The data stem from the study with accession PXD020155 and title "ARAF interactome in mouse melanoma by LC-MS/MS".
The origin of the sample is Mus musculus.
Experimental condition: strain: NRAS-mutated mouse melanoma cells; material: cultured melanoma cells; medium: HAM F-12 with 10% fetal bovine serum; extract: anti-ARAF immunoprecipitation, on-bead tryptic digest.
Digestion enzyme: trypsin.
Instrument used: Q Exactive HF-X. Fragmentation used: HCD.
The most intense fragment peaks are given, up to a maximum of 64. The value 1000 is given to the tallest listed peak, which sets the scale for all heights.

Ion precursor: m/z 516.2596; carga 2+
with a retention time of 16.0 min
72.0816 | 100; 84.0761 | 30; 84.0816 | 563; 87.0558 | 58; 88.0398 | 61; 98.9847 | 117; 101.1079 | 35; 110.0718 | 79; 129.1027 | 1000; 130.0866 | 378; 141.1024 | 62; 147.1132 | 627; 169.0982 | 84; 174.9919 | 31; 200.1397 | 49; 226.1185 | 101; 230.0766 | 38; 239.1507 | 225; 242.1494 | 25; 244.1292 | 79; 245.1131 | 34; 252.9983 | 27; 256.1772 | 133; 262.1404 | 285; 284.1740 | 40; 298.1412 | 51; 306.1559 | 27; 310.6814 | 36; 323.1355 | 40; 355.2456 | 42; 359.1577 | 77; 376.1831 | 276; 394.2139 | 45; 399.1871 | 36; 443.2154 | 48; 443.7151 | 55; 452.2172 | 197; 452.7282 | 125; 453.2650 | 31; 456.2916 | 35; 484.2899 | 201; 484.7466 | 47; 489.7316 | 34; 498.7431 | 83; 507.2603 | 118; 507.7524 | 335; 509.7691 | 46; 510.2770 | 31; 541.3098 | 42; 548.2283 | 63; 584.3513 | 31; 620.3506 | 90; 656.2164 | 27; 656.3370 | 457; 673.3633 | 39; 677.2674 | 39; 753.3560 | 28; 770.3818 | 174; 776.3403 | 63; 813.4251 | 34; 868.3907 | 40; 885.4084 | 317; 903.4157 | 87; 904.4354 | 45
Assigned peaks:
72.0816	V immonium
84.0816	K-NH3 immonium
87.0558	N immonium
88.0398	D immonium
101.1079	K immonium
129.1027	y1-H2O
130.0866	y1-NH3
147.1132	y1
230.0766	internal DN
239.1507	b2-NH3
244.1292	y2-H2O
245.1131	y2-NH3
256.1772	b2
262.1404	y2
355.2456	b3
359.1577	y3-NH3
376.1831	y3
456.2916	a4
484.2899	b4
507.2603	p-H2O++
507.7524	p-NH3++
541.3098	b5
548.2283	y5
656.3370	b6
753.3560	b7-NH3
770.3818	b7
776.3403	y7
885.4084	b8
Proposed peptides:
- VRVEGDNDK: 99%
PTMs: none; Calculated monoisotopic mass: 1030.5043 Da; Error: +0.3 ppm; Bonds covered: 7 of 8; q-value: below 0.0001; Protein: RNA-binding protein FXR2 (Fxr2, Q9WVR4)